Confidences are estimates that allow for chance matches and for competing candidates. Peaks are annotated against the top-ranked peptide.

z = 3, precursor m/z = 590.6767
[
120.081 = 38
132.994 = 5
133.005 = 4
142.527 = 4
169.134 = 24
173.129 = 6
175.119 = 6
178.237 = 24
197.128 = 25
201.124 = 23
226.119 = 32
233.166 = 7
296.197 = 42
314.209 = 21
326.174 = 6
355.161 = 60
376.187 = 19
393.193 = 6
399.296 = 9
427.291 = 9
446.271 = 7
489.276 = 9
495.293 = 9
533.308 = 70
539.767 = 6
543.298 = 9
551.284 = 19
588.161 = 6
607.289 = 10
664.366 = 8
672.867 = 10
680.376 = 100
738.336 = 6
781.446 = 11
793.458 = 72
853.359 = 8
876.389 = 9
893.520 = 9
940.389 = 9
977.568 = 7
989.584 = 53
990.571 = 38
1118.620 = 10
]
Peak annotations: {"120.081": "immonium F", "169.134": "int PV-CO", "173.129": "a2", "175.119": "y1", "197.128": "int PV", "201.124": "b2", "226.119": "int PQ", "296.197": "b3-H2O", "314.209": "b3", "355.161": "int PQE", "399.296": "a4", "427.291": "b4", "446.271": "y4", "495.293": "y9^2", "533.308": "y5", "551.284": "int PQEPV", "664.366": "int PQEPVL", "680.376": "y6", "781.446": "b7", "793.458": "y7", "977.568": "b9", "989.584": "y9", "1118.620": "y10"}
Possible sequences:
1. LSIIPQEPVLFSGTIR [speculative]
2. ISIIPQEPVLFSATVR [speculative]
3. ISIIPQEPVLFSASLR [speculative]
More than one sequence is compatible with the scan.

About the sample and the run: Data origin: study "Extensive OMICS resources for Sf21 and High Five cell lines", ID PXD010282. Organisms in this study: Spodoptera frugiperda and Trichoplusia ni. Recorded for this sample: strain: High Five; material: cells; extract: tryptic peptides, high pH reversed-phase prefractionated; method: MaxQuant Andromeda peak list, HCD FTMS. Cleaved with trypsin. These are deconvoluted peaks, so an ion of higher charge, the precursor included, can appear at its 1+ m/z.